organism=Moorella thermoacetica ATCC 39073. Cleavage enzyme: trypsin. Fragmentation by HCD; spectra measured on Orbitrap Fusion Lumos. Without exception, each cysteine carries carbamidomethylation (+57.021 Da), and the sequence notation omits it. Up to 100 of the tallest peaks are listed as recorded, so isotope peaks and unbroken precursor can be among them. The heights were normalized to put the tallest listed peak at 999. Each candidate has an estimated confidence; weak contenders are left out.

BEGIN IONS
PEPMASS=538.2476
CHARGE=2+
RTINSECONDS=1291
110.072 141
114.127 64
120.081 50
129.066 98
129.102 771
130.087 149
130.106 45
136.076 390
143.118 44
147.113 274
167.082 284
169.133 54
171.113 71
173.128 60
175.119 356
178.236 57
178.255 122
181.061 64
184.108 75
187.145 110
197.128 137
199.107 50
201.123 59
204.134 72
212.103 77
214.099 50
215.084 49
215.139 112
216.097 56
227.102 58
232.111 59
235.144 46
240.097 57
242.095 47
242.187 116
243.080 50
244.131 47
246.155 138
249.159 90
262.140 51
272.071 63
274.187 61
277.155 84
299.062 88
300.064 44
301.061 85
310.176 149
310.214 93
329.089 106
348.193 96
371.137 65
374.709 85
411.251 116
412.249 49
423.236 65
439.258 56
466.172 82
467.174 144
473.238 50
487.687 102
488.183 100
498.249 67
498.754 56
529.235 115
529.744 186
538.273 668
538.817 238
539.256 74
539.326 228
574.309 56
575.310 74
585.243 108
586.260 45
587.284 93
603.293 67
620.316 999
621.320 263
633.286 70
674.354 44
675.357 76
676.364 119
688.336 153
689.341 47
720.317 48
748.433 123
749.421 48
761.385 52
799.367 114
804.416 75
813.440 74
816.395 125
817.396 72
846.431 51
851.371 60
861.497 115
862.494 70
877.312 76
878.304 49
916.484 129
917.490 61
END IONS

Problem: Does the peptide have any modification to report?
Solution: No reportable modification.

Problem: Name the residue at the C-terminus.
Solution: Lysine, K.

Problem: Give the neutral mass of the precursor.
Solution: It comes to 1074.481 Da, via (m/z − 1.00728) × 2.

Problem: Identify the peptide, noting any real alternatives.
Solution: {"QMQTNYYK": "99%"}

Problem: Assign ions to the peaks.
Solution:
  129.102 y(1)-H2O
  136.076 immonium Y
  147.113 y(1)
  529.744 parent-NH3²⁺
  688.336 y(5)
  310.176 y(2)
  130.087 y(1)-NH3
  816.395 y(6)
  529.235 parent-H2O²⁺
  799.367 y(6)-NH3
  585.243 b(5)-H2O
  587.284 y(4)
  817.396 y(6) M+1
  371.137 b(3)-NH3
  232.111 a(2)
  243.080 b(2)-NH3
  473.238 y(3)
  689.341 y(5) M+1
  242.095 b(2)-H2O
  130.106 y(1)-H2O M+1